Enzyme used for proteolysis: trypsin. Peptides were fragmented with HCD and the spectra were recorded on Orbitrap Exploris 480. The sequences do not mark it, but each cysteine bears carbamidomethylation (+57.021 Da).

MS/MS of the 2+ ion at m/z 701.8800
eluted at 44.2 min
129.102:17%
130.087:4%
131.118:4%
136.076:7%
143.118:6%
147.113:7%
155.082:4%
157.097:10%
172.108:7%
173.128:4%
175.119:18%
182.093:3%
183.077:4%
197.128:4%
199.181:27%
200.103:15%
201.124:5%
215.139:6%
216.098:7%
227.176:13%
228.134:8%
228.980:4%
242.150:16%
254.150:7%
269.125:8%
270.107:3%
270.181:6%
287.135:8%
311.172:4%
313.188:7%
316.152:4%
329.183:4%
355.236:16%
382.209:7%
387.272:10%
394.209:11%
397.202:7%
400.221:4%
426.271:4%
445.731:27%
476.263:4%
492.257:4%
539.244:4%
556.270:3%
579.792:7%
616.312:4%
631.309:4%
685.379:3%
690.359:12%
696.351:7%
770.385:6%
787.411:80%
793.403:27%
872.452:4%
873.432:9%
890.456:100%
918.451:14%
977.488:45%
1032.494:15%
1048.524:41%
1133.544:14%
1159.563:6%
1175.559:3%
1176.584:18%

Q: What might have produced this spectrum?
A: ILQASPPGYAVMR (0.99)

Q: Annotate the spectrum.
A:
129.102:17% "?"
130.087:4% "?"
131.118:4% "?"
136.076:7% "Imm-Y"
143.118:6% "?"
147.113:7% "?"
155.082:4% "int(PG)"
157.097:10% "?"
172.108:7% "int(QA-28)"
173.128:4% "?"
175.119:18% "y1"
182.093:3% "?"
183.077:4% "?"
197.128:4% "?"
199.181:27% "a2"
200.103:15% "int(QA)"
201.124:5% "?"
215.139:6% "?"
216.098:7% "?"
227.176:13% "b2"
228.134:8% "?"
228.980:4% "?"
242.150:16% "int(LQ)"
254.150:7% "?"
269.125:8% "int(QAS-18)"
270.107:3% "?"
270.181:6% "?"
287.135:8% "int(QAS)"
311.172:4% "?"
313.188:7% "int(LQA)"
316.152:4% "?"
329.183:4% "?"
355.236:16% "b3"
382.209:7% "?"
387.272:10% "?"
394.209:11% "?"
397.202:7% "y7^2"
400.221:4% "int(LQAS)"
426.271:4% "b4"
445.731:27% "y8^2"
476.263:4% "y4"
492.257:4% "?"
539.244:4% "?"
556.270:3% "?"
579.792:7% "y11-18^2"
616.312:4% "?"
631.309:4% "?"
685.379:3% "?"
690.359:12% "?"
696.351:7% "y6"
770.385:6% "?"
787.411:80% "?"
793.403:27% "y7"
872.452:4% "?"
873.432:9% "y8-17"
890.456:100% "y8"
918.451:14% "?"
977.488:45% "y9"
1032.494:15% "?"
1048.524:41% "y10"
1133.544:14% "?"
1159.563:6% "y11-17"
1175.559:3% "?"
1176.584:18% "y11"

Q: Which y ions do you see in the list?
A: y1, y4, y6, y7, y8, y9, y10 and y11.

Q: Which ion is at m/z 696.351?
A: The peak at m/z 696.351 is the ion y6, which here means the last 6 residues (GYAVMR), charge 1+.